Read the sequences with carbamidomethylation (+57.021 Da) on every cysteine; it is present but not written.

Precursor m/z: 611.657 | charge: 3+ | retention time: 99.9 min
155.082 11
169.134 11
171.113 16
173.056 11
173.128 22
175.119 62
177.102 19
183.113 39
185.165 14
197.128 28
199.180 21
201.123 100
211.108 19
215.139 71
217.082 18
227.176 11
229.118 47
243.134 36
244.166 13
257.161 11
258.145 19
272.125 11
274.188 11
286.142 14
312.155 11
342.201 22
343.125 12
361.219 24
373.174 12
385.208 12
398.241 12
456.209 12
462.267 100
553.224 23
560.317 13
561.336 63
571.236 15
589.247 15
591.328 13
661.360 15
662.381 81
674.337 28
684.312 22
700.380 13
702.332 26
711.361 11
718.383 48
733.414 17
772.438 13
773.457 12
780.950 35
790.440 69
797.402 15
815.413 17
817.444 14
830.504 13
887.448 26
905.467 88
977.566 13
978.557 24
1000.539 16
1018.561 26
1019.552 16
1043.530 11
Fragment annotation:
175.119,y1 +R
274.188,y2 +V
361.219,y3 +S
462.267,y4 +T
561.336,y5 +V
662.381,y6 +T
733.414,y7 +A
790.440,y8 +G
905.467,y9 +D
1018.561,y10 +L
229.118,b2 +EV
589.247,b6
702.332,b7 +L
815.413,b8 +L
1043.530,b10 +LD
257.161,y2-NH3
772.438,y8-H2O
887.448,y9-H2O
1000.539,y10-H2O
211.108,b2-H2O
312.155,b3-H2O
571.236,b6-H2O
684.312,b7-H2O
797.402,b8-H2O
201.123,a2
674.337,a7
171.113,internal GL
173.056,internal DG
199.180,internal LL-CO
217.082,internal TD
227.176,internal LL
258.145,internal SGL
286.142,internal LDG
342.201,internal LLD
373.174,internal DSGL
Peptide candidates:
1. EVTDSGLLLDGATVTSVR [99%]
Molecular formula: C77H133N21O30 | Matched intensity: 65% | Cleavages seen: 13 of 17 | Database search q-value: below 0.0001 | Protein match: Branched-chain amino acid ABC transporter, periplasmic substrate-binding protein (SPO1939, Q5LS31) | Position in protein: 56-73

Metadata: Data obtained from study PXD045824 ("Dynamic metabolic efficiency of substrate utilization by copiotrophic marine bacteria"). Organisms in this study: Alteromonas macleodii and Ruegeria pomeroyi DSS-3. Experimental condition: strain: DSS-3; material: cells; medium: acetate. Proteins were digested with trypsin. Which instrument? Orbitrap Fusion.